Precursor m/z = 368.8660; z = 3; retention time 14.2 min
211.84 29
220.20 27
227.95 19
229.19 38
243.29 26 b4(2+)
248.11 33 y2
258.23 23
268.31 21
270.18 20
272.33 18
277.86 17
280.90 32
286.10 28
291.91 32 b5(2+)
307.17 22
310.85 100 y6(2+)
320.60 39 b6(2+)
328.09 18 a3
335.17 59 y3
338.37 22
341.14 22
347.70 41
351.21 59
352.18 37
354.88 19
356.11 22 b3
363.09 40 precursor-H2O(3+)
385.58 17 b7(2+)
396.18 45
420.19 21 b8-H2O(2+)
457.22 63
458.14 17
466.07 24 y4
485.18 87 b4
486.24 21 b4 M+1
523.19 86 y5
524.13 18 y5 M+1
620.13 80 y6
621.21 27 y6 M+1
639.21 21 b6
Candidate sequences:
  RKAEPGMSTK	very strong, 99%
Modified residues: none
Error: +0.4 ppm
Intensity explained: 56%
Species: Bacillus subtilis
Residues the ladder does not order: R1-A3, T9-K10

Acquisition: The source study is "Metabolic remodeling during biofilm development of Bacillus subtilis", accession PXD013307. organism=Bacillus subtilis subsp. subtilis NCIB 3610 = ATCC 6051 = DSM 10. Sample conditions: strain: NCIB 3610; material: pellicle biofilm cells; time: 32 h. Protease for the digest: trypsin. Note that fragmentation was by HCD. Fragment masses are of low resolution, good to about 0.5 m/z.